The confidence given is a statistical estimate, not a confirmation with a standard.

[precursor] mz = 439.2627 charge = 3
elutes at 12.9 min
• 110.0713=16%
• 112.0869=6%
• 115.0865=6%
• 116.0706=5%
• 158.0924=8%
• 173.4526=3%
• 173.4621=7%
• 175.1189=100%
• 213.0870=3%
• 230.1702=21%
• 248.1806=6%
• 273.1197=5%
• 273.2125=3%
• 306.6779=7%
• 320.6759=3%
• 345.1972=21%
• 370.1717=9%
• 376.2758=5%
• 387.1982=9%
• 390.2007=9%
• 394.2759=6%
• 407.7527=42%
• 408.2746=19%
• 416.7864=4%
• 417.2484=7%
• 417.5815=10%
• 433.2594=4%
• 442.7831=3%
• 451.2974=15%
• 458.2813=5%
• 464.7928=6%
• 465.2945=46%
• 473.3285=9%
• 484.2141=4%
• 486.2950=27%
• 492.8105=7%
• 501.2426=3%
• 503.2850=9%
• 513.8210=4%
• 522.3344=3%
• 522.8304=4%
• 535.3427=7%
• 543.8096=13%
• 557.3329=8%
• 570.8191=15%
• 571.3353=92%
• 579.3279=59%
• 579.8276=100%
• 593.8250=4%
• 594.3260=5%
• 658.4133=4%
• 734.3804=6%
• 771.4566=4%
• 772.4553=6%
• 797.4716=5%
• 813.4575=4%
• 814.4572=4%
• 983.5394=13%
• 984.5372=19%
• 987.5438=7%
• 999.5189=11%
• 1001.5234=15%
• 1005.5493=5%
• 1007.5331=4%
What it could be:
#1 (+229.16)-DLK(+229.16)NPDR (99%)
Formula: C51[13C]8H100N14[15N]2O17; Monoisotopic mass: 1314.7661 Da; Precursor mass error: +0.1 ppm
Fragment matches: 112.0869 immonium R-NH3, 158.0924 y1-NH3, 175.1189 y1, 230.1702 tag ion, 273.1197 y2-NH3, 345.1972 b1, 370.1717 y3-NH3, 387.1982 y3, 408.2746 b3++, 433.2594 prec-H2O+++, 458.2813 b2, 465.2945 b4++, 484.2141 y4-NH3, 486.2950 y6++, 501.2426 y4, 513.8210 b5++, 571.3353 b6++

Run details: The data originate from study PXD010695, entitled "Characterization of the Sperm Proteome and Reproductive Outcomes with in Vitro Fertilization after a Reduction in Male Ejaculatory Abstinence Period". The biological source of the sample is Homo sapiens. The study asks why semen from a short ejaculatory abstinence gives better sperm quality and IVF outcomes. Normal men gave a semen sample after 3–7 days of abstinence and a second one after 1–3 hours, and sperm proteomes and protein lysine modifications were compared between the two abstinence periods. Recorded for this sample: material: sperm from semen; clinical group: normal. Digestion enzyme: trypsin. The peptide ions were fragmented by HCD; the mass spectrometer was Orbitrap Fusion.